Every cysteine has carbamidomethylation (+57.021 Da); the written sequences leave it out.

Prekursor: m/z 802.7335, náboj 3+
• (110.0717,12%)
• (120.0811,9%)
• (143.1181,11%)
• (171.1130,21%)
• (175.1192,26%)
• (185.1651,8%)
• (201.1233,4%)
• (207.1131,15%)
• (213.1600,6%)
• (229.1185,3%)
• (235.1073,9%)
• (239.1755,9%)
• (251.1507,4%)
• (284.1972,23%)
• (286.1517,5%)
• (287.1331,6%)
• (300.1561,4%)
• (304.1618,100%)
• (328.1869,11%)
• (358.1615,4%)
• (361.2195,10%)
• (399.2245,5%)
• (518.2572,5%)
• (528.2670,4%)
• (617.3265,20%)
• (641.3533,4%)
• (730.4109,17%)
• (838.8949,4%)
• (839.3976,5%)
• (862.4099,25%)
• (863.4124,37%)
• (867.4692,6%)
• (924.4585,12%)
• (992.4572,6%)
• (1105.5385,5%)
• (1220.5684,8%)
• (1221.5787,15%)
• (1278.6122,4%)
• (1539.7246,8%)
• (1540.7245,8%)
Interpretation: SFVTFRGEPAEGFNHLVVDER [near certain, 99%]
Molecular formula: C108H160N30O33; Calculated monoisotopic mass: 2405.1764 Da; Error: +0.9 ppm; From protein: Plexin-A4 (PLXNA4, Q9HCM2); Observed mass: 2405.179 Da; Order not fixed by the main ion series: S1-F2, V3-E8, P9-G12, F13-N14, V18-D19
Assignments:
* 110.0717 = Imm-H
* 120.0811 = Imm-F
* 175.1192 = y1
* 185.1651 = internal LV-CO
* 201.1233 = internal VT
* 207.1131 = a2
* 213.1600 = internal LV
* 235.1073 = b2
* 251.1507 = internal HL
* 286.1517 = y2-H2O
* 287.1331 = y2-NH3
* 304.1618 = y2
* 518.2572 = y4
* 617.3265 = y5
* 730.4109 = y6
* 838.8949 = b15(2+)
* 839.3976 = b15(2+) M+1
* 867.4692 = y7
* 924.4585 = b8
* 1278.6122 = b12
* 1539.7246 = b14
* 1540.7245 = b14 M+1

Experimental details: Taxonomy: Homo sapiens. Digestion of the proteins employed trypsin. The experiment used HCD for fragmentation.